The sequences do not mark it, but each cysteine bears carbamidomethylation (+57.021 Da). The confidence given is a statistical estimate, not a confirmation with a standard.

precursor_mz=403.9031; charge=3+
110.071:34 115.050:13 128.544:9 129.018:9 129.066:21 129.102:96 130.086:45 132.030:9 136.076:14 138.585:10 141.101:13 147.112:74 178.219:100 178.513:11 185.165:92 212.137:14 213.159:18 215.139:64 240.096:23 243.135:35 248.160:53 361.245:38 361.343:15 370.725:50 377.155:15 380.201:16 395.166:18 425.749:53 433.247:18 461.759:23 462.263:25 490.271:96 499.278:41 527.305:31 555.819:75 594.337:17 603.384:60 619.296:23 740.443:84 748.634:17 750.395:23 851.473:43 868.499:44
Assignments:
490.271	y7-H2O++
129.102	y1-H2O+
185.165	a2+
740.443	y5+
555.819	y8++
147.112	y1+
215.139	LT internal
603.384	y4+
248.160	y2+
425.749	y6-H2O++
370.725	y5++
130.086	y1-NH3+
868.499	y6+
851.473	y6-NH3+
499.278	y7++
361.245	y3+
243.135	LE internal
110.071	imm(H)
213.159	b2+
395.166	EQH internal
594.337	HK(gg)LT internal
377.155	EQH-H2O internal
Possible identities:
  VLEQHK(gg)LTK (0.99)
Molecular formula: C53H92N16O16 | Explained intensity: 72% | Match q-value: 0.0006 | Observed mass: 1208.687 Da | Order not shown by the fragments: none

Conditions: The sample derives from Homo sapiens. Recorded for this sample: strain: HEK293T; material: cells; extract: K-ε-GG ubiquitin remnant peptide enrichment. The peptides come from proteins digested with trypsin. Fragment spectra were generated by HCD and measured on Orbitrap Fusion Lumos.